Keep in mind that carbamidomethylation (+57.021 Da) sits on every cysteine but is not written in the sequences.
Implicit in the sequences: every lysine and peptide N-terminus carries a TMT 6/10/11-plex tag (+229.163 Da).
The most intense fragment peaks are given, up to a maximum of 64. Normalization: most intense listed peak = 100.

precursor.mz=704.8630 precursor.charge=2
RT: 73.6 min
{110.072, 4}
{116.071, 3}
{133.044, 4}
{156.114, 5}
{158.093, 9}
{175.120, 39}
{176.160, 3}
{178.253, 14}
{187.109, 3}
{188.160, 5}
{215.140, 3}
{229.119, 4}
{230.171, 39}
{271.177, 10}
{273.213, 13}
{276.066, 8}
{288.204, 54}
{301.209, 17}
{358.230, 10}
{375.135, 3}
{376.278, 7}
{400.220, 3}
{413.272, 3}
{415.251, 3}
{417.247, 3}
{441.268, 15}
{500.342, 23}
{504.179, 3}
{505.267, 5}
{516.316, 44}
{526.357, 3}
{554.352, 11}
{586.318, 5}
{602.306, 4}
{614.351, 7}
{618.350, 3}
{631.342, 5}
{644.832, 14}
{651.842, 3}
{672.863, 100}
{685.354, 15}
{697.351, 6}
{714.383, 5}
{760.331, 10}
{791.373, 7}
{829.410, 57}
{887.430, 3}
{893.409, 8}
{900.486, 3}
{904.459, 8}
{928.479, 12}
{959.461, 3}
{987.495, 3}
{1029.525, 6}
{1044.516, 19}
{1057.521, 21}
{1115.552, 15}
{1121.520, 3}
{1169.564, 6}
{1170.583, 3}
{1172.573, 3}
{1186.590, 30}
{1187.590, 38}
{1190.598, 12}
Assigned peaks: immonium C(cam) 133.044; y1-NH3 158.093; y1 175.120; tag ion 230.171; y2-NH3 271.177; a1 273.213; y2 288.204; b1 301.209; b2 358.230; int. CDV 375.135; y3-NH3 400.220; y3 417.247; b3-CH4SO 441.268; int. CDVE 504.179; b3 505.267; y4 516.316; b4-CH4SO 554.352; b4 618.350; y5 631.342; precursor-CH4SO 2+ 672.863; b5-CH4SO 714.383; y6 791.373; b6-CH4SO 829.410; y7-NH3 887.430; b6 893.409; y7 904.459; b7-CH4SO 928.479; y8-CH4SO 987.495; y9-CH4SO 1044.516; b8-CH4SO 1057.521; b8 1121.520
Candidates, best first:
  AGM[Oxidation]ICDVELR	0.99
Modifications: oxidation on M3 | Molecular formula: C55[13C]4H102N15[15N]O19S2 | Mass error: +4.4 ppm | Matched intensity: 66% | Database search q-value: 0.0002 | From protein: Secretion protein HlyD family protein (Dhaf_2016, B8FRD8) | Taxon: Desulfitobacterium hafniense | Residues whose order the peaks leave open: none

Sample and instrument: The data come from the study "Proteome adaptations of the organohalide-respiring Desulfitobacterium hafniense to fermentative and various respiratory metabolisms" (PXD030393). Taxonomy: Desulfitobacterium hafniense DCB-2. Sample details: strain: DCB-2; material: cells; extract: OFF-Gel peptide fraction; fraction: 02. Proteins were proteolysed with trypsin. Note that the data were acquired on Orbitrap Fusion Lumos with HCD fragmentation.